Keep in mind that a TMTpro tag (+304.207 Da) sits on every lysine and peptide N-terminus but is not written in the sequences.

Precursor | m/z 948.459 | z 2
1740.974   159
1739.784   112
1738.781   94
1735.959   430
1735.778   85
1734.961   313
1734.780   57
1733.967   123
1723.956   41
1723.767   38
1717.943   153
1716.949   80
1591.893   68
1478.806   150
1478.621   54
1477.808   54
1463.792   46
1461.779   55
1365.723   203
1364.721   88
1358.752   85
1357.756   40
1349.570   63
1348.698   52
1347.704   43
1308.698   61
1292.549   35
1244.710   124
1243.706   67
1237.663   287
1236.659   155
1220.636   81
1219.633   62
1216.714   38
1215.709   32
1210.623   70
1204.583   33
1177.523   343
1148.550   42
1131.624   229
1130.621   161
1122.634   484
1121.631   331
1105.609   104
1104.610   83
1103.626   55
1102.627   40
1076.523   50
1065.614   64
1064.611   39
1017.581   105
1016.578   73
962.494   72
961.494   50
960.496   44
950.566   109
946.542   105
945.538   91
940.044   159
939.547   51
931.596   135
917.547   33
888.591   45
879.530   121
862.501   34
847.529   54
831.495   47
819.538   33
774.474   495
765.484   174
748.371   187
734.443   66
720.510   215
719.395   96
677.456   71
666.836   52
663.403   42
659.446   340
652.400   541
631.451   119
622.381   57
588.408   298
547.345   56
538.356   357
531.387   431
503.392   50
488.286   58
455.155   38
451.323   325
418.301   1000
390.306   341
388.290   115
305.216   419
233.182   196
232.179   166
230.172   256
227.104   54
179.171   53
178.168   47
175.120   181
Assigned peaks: y1 175.120 | cleaved tag 305.216 | a1 390.306 | b1 418.301 | y4 488.286 | b2 547.345 | b4 719.395 | y6 748.371 | b8 1148.550 | y10 1177.523 | y11 1292.549 | y12 1349.570 | y13 1478.621
Proposed sequence: IEGDGEQDMEEIAR
Conf.: 99%
Explained intensity: 21%; Backbone bonds with an ion: 7 of 13; Observed mass: 1894.903 Da

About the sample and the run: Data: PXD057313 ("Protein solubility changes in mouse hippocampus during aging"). Sample: Mus musculus. The study examines how protein solubility changes in the mouse hippocampus during aging, profiling soluble and insoluble protein fractions. Samples from different ages and fractions were labelled with 18-plex TMT, pooled, and fractionated by basic pH reverse phase chromatography, so each run holds all conditions. The sample: run type: fraction series; material: hippocampus; fraction: 8. The digest was prepared with trypsin. Instrument and fragmentation method: Orbitrap Exploris 480, HCD.